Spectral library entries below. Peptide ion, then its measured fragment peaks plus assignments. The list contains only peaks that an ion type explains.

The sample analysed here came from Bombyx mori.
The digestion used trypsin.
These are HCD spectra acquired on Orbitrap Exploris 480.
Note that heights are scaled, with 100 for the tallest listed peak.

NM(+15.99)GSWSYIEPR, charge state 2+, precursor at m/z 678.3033
158.0931	26	y_1-NH3
159.0928	20	imm(W)
175.1195	100	y_1
255.1462	20	y_2-NH3
262.0863	25	b_2
272.1723	58	y_2
514.2955	16	y_4
764.3993	39	y_6
950.4785	29	y_7
1094.5255	61	y_9
Conf.: 90%

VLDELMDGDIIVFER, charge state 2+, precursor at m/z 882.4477
175.1195	41	y_1
185.1654	62	a_2
201.1240	10	internal LD-CO
213.1604	35	b_2
215.1401	8	internal EL-CO
217.0824	8	internal DE-CO
229.1188	17	internal LD
243.1350	11	internal EL
245.0775	39	internal DE
304.1630	8	y_2
328.1881	36	b_3
358.1621	54	internal LDE
429.2362	10	a_4
451.2311	26	y_3
457.2299	27	b_4
471.2488	14	internal LDEL
542.3231	9	a_5
550.3008	23	y_4
570.3181	8	b_5
663.3853	18	y_5
776.4688	34	y_6
891.4998	9	y_7
948.5180	62	y_8
1063.5461	78	y_9
1194.5870	100	y_10
1307.6720	34	y_11
1436.7113	13	y_12
1551.7406	31	y_13
Conf.: 99%